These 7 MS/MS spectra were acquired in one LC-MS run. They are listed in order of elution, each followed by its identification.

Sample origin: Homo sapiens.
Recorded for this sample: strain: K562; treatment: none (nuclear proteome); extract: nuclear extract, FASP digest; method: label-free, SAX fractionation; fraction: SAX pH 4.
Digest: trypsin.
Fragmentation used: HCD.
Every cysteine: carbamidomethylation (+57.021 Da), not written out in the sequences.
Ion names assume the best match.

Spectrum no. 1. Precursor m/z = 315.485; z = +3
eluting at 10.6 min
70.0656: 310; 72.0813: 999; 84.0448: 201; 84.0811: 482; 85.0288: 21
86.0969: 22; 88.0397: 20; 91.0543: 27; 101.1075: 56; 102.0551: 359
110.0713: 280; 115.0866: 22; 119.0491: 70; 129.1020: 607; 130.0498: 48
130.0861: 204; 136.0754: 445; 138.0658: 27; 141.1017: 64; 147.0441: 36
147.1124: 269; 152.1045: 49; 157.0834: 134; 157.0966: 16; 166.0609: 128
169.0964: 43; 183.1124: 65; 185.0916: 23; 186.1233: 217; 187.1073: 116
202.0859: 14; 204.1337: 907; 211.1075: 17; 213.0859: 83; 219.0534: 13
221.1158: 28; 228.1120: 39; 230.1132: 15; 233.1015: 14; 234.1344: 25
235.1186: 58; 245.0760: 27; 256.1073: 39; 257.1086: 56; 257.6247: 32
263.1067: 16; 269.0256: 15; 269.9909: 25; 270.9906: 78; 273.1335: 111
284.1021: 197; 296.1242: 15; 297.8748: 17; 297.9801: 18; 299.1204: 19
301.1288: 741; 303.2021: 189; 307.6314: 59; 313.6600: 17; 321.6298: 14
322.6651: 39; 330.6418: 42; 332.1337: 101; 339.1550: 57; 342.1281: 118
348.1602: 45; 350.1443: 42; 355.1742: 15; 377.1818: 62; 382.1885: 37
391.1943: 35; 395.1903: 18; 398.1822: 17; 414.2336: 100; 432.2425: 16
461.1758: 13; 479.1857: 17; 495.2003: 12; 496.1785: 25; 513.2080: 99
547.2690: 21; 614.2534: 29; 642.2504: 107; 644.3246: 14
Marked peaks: [(70.0656, "P immonium"), (72.0813, "V immonium"), (84.0448, "E-H2O immonium"), (84.0811, "K-NH3 immonium"), (88.0397, "D immonium"), (101.1075, "K immonium"), (102.0551, "E immonium"), (110.0713, "H immonium"), (129.1020, "y1-H2O+"), (130.0861, "y1-NH3+"), (136.0754, "Y immonium"), (147.1124, "y1+"), (152.1045, "y3++"), (157.0966, "internal VG"), (185.0916, "internal PD-CO"), (186.1233, "y2-H2O+"), (187.1073, "y2-NH3+"), (204.1337, "y2+"), (213.0859, "internal PD"), (235.1186, "internal HP"), (245.0760, "internal DE"), (257.1086, "b4++"), (273.1335, "a2+"), (301.1288, "b2+"), (303.2021, "y3+"), (313.6600, "y6-H2O++"), (321.6298, "b5++"), (322.6651, "y6++"), (342.1281, "internal PDE"), (350.1443, "internal HPD"), (382.1885, "y7-H2O++"), (391.1943, "y7++"), (398.1822, "b3+"), (414.2336, "y4-H2O+"), (432.2425, "y4+"), (479.1857, "internal HPDE"), (495.2003, "b4-H2O+"), (513.2080, "b4+"), (547.2690, "y5+"), (614.2534, "a5+"), (642.2504, "b5+"), (644.3246, "y6+")]
ID: YHPDEVGK 90%
Modified residues: none
Formula: C42H61N11O14
Theoretical neutral mass: 943.4399 Da
From protein: Serrate RNA effector molecule homolog (SRRT, Q9BXP5)

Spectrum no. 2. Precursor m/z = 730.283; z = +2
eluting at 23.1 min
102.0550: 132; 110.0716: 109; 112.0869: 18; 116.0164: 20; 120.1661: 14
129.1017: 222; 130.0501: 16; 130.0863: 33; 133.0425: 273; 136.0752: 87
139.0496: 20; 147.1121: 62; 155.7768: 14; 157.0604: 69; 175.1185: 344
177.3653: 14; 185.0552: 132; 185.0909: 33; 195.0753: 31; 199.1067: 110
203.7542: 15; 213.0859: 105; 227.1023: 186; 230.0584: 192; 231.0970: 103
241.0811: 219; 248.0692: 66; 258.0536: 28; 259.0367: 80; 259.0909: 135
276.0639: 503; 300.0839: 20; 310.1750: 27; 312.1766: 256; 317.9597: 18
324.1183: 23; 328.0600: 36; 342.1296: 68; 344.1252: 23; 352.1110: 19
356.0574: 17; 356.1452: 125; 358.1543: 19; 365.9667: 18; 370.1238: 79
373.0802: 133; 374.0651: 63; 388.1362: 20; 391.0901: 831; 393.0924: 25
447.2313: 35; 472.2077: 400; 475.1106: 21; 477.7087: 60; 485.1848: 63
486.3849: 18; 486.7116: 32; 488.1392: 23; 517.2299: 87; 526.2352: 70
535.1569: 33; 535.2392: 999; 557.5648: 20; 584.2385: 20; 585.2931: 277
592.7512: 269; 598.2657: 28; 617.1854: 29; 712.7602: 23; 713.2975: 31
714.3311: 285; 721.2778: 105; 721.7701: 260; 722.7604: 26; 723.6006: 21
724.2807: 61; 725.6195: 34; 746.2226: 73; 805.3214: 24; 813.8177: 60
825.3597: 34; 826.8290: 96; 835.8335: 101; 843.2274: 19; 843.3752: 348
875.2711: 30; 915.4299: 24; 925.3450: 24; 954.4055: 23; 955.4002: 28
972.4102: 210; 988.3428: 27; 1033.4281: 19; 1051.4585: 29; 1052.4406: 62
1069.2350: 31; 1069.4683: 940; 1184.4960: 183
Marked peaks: [(102.0550, "E immonium"), (110.0716, "H immonium"), (112.0869, "R-NH3 immonium"), (133.0425, "a1+"), (175.1185, "y1+"), (185.0909, "internal DP-CO"), (199.1067, "internal PE-CO"), (213.0859, "internal DP"), (227.1023, "internal PE"), (231.0970, "internal EE-CO"), (241.0811, "internal EE-H2O"), (248.0692, "a2+"), (258.0536, "b2-H2O+"), (259.0909, "internal EE"), (276.0639, "b2+"), (312.1766, "y2+"), (324.1183, "internal DPE-H2O"), (342.1296, "internal DPE"), (356.1452, "internal PEE"), (370.1238, "internal EEE-H2O"), (373.0802, "b3-H2O+"), (388.1362, "internal EEE"), (391.0901, "b3+"), (472.2077, "y3+"), (477.7087, "y7-H2O++"), (485.1848, "internal PEEE"), (486.7116, "y7++"), (488.1392, "b4+"), (526.2352, "y8-H2O++"), (535.2392, "y8++"), (584.2385, "y9-NH3++"), (585.2931, "y4+"), (592.7512, "y9++"), (598.2657, "internal PEEEL"), (617.1854, "b5+"), (714.3311, "y5+"), (721.2778, "parent-H2O++"), (721.7701, "parent-NH3++"), (746.2226, "b6+"), (825.3597, "y6-H2O+"), (843.3752, "y6+"), (875.2711, "b7+"), (954.4055, "y7-H2O+"), (972.4102, "y7+"), (1051.4585, "y8-H2O+"), (1052.4406, "y8-NH3+"), (1069.4683, "y8+"), (1184.4960, "y9+")]
ID: CDDPEEELCHR 99%
Modified residues: only the fixed ones
Formula: C56H86N18O24S2
Theoretical neutral mass: 1458.5504 Da
From protein: Probable helicase senataxin (SETX, Q7Z333)

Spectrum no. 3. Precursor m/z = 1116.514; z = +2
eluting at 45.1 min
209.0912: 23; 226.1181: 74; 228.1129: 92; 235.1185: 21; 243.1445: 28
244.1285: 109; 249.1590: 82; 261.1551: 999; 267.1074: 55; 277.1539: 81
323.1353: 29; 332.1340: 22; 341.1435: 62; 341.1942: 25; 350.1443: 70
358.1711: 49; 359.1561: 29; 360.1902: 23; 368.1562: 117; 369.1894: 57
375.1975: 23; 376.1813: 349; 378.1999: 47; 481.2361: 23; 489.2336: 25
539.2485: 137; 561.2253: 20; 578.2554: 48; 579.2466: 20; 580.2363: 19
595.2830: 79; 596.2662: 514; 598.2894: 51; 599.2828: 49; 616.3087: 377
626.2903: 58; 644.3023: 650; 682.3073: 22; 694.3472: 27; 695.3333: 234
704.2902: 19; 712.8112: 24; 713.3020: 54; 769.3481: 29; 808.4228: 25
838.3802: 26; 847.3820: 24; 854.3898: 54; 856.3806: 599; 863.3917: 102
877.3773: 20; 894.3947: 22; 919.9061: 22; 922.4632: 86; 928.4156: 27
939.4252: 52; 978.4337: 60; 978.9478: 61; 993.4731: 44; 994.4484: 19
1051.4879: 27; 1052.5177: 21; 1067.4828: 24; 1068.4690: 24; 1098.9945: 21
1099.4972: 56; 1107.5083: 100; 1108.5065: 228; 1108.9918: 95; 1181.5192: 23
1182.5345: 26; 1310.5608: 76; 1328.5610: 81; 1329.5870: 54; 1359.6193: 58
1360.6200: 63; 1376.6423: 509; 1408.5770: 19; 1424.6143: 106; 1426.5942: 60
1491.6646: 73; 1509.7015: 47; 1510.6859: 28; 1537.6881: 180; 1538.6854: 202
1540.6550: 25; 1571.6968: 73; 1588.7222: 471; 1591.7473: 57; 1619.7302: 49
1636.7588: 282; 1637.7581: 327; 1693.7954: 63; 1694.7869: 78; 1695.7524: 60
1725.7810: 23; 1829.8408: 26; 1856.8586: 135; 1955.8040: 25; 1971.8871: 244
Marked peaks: [(235.1185, "internal HP"), (243.1445, "y2-H2O+"), (244.1285, "y2-NH3+"), (249.1590, "a2+"), (261.1551, "y2+"), (267.1074, "internal EH"), (277.1539, "b2+"), (350.1443, "internal HPD"), (358.1711, "y3-H2O+"), (359.1561, "y3-NH3+"), (360.1902, "b3-H2O+"), (368.1562, "internal TEH"), (376.1813, "y3+"), (378.1999, "b3+"), (481.2361, "internal LTEH"), (489.2336, "b4-H2O+"), (539.2485, "y4+"), (596.2662, "y5+"), (616.3087, "a5+"), (626.2903, "b5-H2O+"), (644.3023, "b5+"), (695.3333, "y6+"), (704.2902, "b12-NH3++"), (712.8112, "b12++"), (769.3481, "b13++"), (808.4228, "y7+"), (838.3802, "b7-H2O+"), (854.3898, "y15-H2O++"), (856.3806, "b7+"), (863.3917, "y15++"), (922.4632, "y8+"), (978.4337, "y17++"), (1067.4828, "b9+"), (1107.5083, "parent-H2O++"), (1181.5192, "b10+"), (1310.5608, "b11+"), (1359.6193, "y12-NH3+"), (1360.6200, "y12-NH3+ isotope"), (1376.6423, "y12+"), (1424.6143, "b12+"), (1491.6646, "y13+"), (1509.7015, "a13+"), (1537.6881, "b13+"), (1538.6854, "b13+ isotope"), (1571.6968, "y14-NH3+"), (1588.7222, "y14+"), (1619.7302, "b14-NH3+"), (1636.7588, "b14+"), (1637.7581, "b14+ isotope"), (1725.7810, "y15+"), (1856.8586, "b16+"), (1971.8871, "b17+")]
ID: YLTEHPDPNNENIVGYN(deam)NK 99%
Modified residues: deamidation on N17
Formula: C97H142N26O35
Theoretical neutral mass: 2231.0131 Da
From protein: Pre-mRNA-processing-splicing factor 8 (PRPF8, Q6P2Q9)

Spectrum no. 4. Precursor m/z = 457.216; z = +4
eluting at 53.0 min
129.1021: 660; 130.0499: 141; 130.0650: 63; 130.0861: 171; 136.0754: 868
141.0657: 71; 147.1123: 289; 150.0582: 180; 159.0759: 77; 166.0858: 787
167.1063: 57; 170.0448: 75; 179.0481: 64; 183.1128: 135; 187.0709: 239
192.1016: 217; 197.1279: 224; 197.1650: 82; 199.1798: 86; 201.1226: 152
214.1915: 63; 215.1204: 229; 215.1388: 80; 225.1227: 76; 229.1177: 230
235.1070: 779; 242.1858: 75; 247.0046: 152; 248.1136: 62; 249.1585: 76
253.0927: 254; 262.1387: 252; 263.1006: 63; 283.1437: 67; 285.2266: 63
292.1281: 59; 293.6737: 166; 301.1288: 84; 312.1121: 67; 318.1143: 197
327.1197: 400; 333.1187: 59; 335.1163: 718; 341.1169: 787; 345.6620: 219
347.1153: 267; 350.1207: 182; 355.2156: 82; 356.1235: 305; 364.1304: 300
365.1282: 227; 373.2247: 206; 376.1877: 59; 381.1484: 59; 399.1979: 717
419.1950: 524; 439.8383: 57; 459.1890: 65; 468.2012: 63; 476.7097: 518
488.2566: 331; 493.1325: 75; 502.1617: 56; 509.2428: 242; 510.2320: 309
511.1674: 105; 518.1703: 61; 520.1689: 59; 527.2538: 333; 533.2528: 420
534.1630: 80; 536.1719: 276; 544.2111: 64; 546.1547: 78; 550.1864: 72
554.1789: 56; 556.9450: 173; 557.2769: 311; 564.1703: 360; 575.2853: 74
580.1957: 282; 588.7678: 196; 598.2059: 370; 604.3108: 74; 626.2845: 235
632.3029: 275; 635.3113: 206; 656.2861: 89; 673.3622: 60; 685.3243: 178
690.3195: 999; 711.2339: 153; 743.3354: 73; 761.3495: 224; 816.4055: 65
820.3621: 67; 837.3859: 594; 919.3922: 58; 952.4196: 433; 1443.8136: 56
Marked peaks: [(129.1021, "y1-H2O+"), (130.0861, "y1-NH3+"), (136.0754, "Y immonium"), (147.1123, "y1+"), (159.0759, "internal GE-CO"), (187.0709, "internal GE"), (201.1226, "internal LD-CO"), (214.1915, "a2+"), (229.1177, "internal LD"), (235.1070, "internal DF-CO"), (242.1858, "b2+"), (253.0927, "internal HD"), (262.1387, "y2+"), (263.1006, "internal DF"), (292.1281, "internal YQ"), (345.6620, "y5++"), (355.2156, "b3-H2O+"), (373.2247, "b3+"), (376.1877, "internal LDF"), (381.1484, "internal QHD"), (399.1979, "y3+"), (419.1950, "y6++"), (468.2012, "y7-NH3++"), (476.7097, "y7++"), (488.2566, "b4+"), (509.2428, "y4-H2O+"), (510.2320, "y4-NH3+"), (527.2538, "y4+"), (533.2528, "y8++"), (544.2111, "internal YQHD"), (557.2769, "b5-H2O+"), (575.2853, "b5+"), (588.7678, "y9-H2O++"), (604.3108, "a6+"), (626.2845, "y10++"), (632.3029, "b6+"), (690.3195, "y5+"), (743.3354, "b7-H2O+"), (761.3495, "b7+"), (820.3621, "y6-NH3+"), (837.3859, "y6+"), (952.4196, "y7+")]
ID: KIMDSGELDFYQHDK 99%
Modified residues: none
Formula: C80H120N20O27S
Theoretical neutral mass: 1824.8352 Da
From protein: Glucocorticoid modulatory element-binding protein 2 (GMEB2, Q9UKD1)

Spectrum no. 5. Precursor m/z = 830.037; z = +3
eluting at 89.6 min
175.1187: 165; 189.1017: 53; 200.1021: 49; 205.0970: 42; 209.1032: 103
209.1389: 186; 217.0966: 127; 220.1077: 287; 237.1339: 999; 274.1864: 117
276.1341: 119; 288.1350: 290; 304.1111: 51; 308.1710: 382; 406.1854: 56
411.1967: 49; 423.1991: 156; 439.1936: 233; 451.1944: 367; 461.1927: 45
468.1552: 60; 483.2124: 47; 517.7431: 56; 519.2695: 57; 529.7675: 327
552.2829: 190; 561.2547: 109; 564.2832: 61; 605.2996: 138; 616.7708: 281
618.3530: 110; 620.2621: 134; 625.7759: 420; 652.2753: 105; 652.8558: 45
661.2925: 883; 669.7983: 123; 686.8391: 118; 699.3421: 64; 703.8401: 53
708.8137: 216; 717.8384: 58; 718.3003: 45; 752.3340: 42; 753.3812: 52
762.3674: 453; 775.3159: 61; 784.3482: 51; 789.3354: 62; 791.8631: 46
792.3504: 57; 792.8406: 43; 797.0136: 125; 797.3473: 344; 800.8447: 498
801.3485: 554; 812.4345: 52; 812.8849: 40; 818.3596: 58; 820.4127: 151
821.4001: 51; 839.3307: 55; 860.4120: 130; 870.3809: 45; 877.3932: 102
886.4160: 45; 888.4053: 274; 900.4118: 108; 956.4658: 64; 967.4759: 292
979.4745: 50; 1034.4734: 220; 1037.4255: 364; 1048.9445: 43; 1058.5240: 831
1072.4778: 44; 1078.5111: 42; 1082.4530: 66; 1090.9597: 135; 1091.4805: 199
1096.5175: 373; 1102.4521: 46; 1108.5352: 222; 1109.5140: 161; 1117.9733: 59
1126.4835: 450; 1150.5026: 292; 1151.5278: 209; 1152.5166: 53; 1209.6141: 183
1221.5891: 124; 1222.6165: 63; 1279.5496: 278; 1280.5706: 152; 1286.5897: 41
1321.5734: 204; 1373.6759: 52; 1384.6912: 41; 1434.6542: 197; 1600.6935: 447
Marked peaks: [(175.1187, "y1+"), (189.1017, "b4-H2O++"), (209.1389, "a2+"), (237.1339, "b2+"), (308.1710, "b3+"), (406.1854, "y3+"), (451.1944, "internal PSHE"), (468.1552, "internal SCYG"), (519.2695, "y4+"), (669.7983, "b12++"), (708.8137, "y11++"), (718.3003, "b6+"), (752.3340, "y12++"), (762.3674, "y6+"), (775.3159, "b7+"), (797.0136, "y20+++"), (797.3473, "b14-H2O++"), (800.8447, "y13++"), (801.3485, "y13++ isotope"), (870.3809, "b8-H2O+"), (877.3932, "y7+"), (888.4053, "b8+"), (1037.4255, "y8+"), (1072.4778, "b10+"), (1082.4530, "y18-NH3++"), (1090.9597, "y18++"), (1117.9733, "y19-NH3++"), (1126.4835, "y19++"), (1150.5026, "y9+"), (1279.5496, "y10+"), (1600.6935, "y13+")]
ID: VHASCYGIPSHEICDGWLCAR 99%
Modified residues: only the fixed ones
Formula: C106H158N32O32S3
Theoretical neutral mass: 2487.0882 Da
From protein: Lysine-specific demethylase 4C (KDM4C, Q9H3R0)

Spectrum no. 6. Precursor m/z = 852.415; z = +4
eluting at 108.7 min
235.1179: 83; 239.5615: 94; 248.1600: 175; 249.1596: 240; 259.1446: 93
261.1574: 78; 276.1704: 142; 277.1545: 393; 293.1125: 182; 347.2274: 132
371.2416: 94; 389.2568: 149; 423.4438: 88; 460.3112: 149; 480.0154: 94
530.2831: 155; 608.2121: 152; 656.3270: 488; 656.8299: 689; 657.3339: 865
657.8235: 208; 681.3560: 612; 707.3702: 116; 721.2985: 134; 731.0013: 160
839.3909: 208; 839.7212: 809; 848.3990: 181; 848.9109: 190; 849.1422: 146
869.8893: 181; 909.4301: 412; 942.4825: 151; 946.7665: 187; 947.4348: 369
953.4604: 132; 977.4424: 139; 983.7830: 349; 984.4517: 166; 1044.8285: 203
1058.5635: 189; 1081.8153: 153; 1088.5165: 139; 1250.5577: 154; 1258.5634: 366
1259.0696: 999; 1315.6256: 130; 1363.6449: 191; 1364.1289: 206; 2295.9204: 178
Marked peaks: [(248.1600, "y2+"), (259.1446, "b2-NH3+"), (276.1704, "b2+"), (347.2274, "y3+"), (371.2416, "b3-H2O+"), (389.2568, "b3+"), (460.3112, "y4+"), (681.3560, "b5+"), (731.0013, "y18+++"), (839.3909, "y21+++"), (869.8893, "y14++"), (909.4301, "y23+++"), (1058.5635, "y9+"), (1258.5634, "y21++"), (1259.0696, "y21++ isotope"), (1363.6449, "y23++")]
ID: KFLYEPLPVESHLDHCMHDHFNAEIVTK 90%
Modified residues: only the fixed ones
Formula: C154H228N40O44S2
Theoretical neutral mass: 3405.6275 Da
From protein: U5 small nuclear ribonucleoprotein 200 kDa helicase (SNRNP200, O75643)

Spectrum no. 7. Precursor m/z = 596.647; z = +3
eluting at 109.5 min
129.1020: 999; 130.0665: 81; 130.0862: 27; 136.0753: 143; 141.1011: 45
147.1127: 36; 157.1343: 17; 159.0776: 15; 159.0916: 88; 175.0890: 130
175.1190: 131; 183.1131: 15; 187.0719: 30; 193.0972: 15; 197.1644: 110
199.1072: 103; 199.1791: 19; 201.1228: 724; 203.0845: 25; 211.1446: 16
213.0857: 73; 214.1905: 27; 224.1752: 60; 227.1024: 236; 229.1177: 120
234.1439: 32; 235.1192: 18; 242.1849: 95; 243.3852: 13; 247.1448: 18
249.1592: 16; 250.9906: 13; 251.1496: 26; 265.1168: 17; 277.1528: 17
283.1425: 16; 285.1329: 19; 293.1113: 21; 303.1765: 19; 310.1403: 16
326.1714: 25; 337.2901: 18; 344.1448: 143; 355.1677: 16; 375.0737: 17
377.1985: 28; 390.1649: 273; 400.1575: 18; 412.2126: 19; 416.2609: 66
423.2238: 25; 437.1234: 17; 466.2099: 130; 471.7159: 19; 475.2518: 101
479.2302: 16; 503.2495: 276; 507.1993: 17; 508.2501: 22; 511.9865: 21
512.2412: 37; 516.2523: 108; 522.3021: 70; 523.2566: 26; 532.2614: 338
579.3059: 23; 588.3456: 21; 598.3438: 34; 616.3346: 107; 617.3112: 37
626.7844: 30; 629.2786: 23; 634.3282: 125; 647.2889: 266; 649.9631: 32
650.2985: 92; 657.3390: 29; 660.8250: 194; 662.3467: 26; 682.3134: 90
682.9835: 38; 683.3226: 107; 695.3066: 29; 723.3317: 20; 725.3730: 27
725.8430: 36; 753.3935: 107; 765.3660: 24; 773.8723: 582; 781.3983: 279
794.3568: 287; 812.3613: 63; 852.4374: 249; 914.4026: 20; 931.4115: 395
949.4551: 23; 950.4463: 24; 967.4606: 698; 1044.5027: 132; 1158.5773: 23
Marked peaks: [(136.0753, "Y immonium"), (159.0916, "W immonium"), (175.1190, "y1+"), (214.1905, "a2+"), (224.1752, "b2-H2O+"), (242.1849, "b2+"), (390.1649, "internal PEY"), (400.1575, "internal HFN(deam)"), (466.2099, "y7++"), (503.2495, "internal IPEY"), (516.2523, "y12+++"), (532.2614, "y4+"), (616.3346, "internal PEYLI"), (647.2889, "y5+"), (657.3390, "b11++"), (660.8250, "y10++"), (753.3935, "internal PEYLIH"), (765.3660, "y12-NH3++"), (773.8723, "y12++"), (794.3568, "y6+"), (931.4115, "y7+"), (1044.5027, "y8+")]
ID: KIPEYLIHFN(deam)GWNR 99%
Modified residues: deamidation on N10
Formula: C85H122N22O21
Theoretical neutral mass: 1786.9155 Da
From protein: MSL complex subunit 3 (MSL3, Q8N5Y2)